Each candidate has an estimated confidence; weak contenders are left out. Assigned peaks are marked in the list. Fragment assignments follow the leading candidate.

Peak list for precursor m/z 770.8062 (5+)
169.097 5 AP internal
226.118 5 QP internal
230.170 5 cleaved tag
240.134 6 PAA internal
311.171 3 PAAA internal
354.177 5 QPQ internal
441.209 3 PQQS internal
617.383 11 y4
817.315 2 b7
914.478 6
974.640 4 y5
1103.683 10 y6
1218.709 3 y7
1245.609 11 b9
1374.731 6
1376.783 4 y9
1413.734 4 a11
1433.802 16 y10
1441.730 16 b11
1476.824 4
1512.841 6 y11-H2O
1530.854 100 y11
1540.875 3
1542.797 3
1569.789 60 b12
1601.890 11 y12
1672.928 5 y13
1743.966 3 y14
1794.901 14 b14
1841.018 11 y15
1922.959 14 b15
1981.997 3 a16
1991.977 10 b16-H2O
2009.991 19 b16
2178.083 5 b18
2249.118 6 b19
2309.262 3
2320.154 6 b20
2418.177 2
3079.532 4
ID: [Acetyl]-MEEGGRDK[TMT6plex]APVQPQQSPAAAPGGTDEK[TMT6plex]PSGK[TMT6plex] - 0.99
Modified residues: acetylation on the N-terminus, a TMT 6/10/11-plex tag on K8, a TMT 6/10/11-plex tag on K27 and a TMT 6/10/11-plex tag on K31; Chemical formula: C155[13C]12H272N43[15N]3O55S; Error: +0.3 ppm; Bonds covered: 17 of 30; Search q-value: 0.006; Protein: 26S proteasome non-ATPase regulatory subunit 2 (PSMD2, Q13200); Order taken from the database: M1-D7, K8-A9, P10-V11, P13-Q14, G23-T24, P28-K31

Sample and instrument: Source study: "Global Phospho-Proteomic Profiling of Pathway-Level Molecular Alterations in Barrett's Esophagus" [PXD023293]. The sample was obtained from Homo sapiens. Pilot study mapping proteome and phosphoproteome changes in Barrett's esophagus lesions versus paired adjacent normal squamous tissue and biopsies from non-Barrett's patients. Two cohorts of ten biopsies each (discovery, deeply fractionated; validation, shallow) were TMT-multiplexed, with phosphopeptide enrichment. Sample details: material: esophageal biopsy; multiplexed: Barrett's esophagus, paired adjacent normal and non-Barrett's control biopsies. enzyme=trypsin. MS used: Q Exactive HF-X. Fragment peaks have been charge-reduced to 1+ wherever their charge could be determined.